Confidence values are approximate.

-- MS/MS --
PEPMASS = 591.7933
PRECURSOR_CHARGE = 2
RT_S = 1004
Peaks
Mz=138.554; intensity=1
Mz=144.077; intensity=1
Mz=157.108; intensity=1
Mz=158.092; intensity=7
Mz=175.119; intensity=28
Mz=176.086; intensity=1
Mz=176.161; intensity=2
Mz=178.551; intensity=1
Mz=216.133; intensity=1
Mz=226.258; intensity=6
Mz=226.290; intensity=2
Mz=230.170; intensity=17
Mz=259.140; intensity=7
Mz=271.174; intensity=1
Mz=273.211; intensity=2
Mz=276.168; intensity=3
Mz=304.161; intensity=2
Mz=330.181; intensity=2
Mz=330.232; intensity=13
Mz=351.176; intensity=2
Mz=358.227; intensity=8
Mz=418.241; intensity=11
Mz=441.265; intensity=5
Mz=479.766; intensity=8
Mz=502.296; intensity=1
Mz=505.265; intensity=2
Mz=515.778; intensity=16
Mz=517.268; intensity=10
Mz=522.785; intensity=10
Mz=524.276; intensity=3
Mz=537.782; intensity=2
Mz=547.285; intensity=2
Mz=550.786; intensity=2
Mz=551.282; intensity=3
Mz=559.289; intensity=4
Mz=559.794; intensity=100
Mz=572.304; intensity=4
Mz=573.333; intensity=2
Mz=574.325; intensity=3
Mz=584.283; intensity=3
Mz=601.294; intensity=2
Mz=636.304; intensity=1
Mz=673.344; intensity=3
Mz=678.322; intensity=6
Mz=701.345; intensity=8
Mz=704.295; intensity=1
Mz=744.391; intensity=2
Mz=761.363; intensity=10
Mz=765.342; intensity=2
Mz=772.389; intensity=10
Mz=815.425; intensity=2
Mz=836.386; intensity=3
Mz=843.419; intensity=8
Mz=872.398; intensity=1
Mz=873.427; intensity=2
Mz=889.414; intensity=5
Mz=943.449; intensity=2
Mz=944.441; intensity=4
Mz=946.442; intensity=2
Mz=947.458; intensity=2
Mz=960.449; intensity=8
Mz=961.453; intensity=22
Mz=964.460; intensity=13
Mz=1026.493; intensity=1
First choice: [TMT6plex]-QM[Oxidation]MEAATR (near certain, 99%)
Calculated mass: 1181.5736 Da
Bonds covered: 7 of 7
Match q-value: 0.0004
Source protein: U4/U6 small nuclear ribonucleoprotein Prp3 (PRPF3, O43395)
Position in protein: 144-151
Order not fixed by the main ion series: none
Fragment annotation:
m/z 157.11: y1-18
m/z 158.09: y1-17
m/z 175.12: y1
m/z 230.17: intact tag
m/z 259.14: y2-17
m/z 276.17: y2
m/z 330.18: y3-17
m/z 330.23: a1
m/z 358.23: b1
m/z 418.24: y4
m/z 441.27: b2-64
m/z 505.27: b2
m/z 547.29: y5
m/z 559.79: parent-64^2
m/z 572.30: b3-64
m/z 636.30: b3
m/z 678.32: y6
m/z 701.35: b4-64
m/z 761.36: y7-64
m/z 765.34: b4
m/z 772.39: b5-64
m/z 836.39: b5
m/z 843.42: b6-64
m/z 889.41: b6-18

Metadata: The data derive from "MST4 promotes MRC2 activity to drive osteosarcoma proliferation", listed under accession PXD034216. The biological source of the sample is Homo sapiens. Experimental condition: strain: SaOS-2; material: osteosarcoma cells; tmt mix: MST4 overexpression and empty vector control, three replicates each. Digest: trypsin. Instrument: Orbitrap Fusion; fragmentation: HCD.